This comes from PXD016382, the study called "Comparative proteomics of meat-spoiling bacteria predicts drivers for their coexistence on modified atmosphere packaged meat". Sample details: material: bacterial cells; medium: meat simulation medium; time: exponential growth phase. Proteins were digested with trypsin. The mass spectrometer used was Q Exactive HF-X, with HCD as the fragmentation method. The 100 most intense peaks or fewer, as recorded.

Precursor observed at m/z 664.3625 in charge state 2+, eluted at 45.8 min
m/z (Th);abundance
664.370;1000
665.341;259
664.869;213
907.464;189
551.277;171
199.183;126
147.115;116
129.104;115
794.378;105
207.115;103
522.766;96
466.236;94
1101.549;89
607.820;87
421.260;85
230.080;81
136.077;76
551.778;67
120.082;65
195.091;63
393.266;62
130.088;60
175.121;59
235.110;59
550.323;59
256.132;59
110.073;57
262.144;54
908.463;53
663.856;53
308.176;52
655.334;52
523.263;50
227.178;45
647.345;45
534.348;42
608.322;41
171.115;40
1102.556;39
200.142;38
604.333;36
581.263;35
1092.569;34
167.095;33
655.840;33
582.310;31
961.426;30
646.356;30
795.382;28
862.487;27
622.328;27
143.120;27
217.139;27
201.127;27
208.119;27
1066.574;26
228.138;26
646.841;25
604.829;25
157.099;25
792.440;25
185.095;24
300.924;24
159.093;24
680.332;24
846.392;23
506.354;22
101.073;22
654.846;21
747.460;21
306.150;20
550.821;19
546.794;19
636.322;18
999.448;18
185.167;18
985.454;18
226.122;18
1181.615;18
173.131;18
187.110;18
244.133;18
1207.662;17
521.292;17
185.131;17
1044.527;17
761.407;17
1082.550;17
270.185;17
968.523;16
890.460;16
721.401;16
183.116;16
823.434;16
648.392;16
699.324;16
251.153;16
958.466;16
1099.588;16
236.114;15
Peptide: LLGHINVDGFDK (confident, 99%)
Calculated monoisotopic mass: 1326.6932 Da | Error: +13.0 ppm | Matched intensity: 45% | Bonds covered: 10 of 11 | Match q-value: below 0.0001 | Neutral mass: 1326.710 Da
Assigned peaks: y1 +K (147.115) | y2 +D (262.144) | y4 +GF (466.236) | y5 +D (581.263) | y6 +V (680.332) | y7 +N (794.378) | y8 +I (907.464) | y9 +H (1044.527) | y9 2+ (522.766) | y10 +G (1101.549) | y10 2+ (551.277) | y11 2+ +L (607.820) | b2 +LL (227.178) | b4 +GH (421.260) | b5 +I (534.348) | b6 +N (648.392) | b7 +V (747.460) | b8 +D (862.487) | b10 +GF (1066.574) | b11 +D (1181.615) | y1-H2O (129.104) | y1-NH3 (130.088) | y2-H2O (244.133) | b11-H2O 2+ (582.310) | a2 (199.183) | a4 (393.266) | a5 (506.354) | int(LG-CO) (143.120) | int(GH-CO) (167.095) | int(LG) (171.115) | int(GH) (195.091) | int(IN-CO) (200.142) | int(IN) (228.138) | int(HI) (251.153) | int(LGH) (308.176) | imm H (110.073) | imm F (120.082) | y9 2+ iso1 (523.263) | y10 2+ iso1 (551.778) | y11 2+ iso1 (608.322) | y7 iso1 (795.382) | y8 iso1 (908.463) | y10 iso1 (1102.556)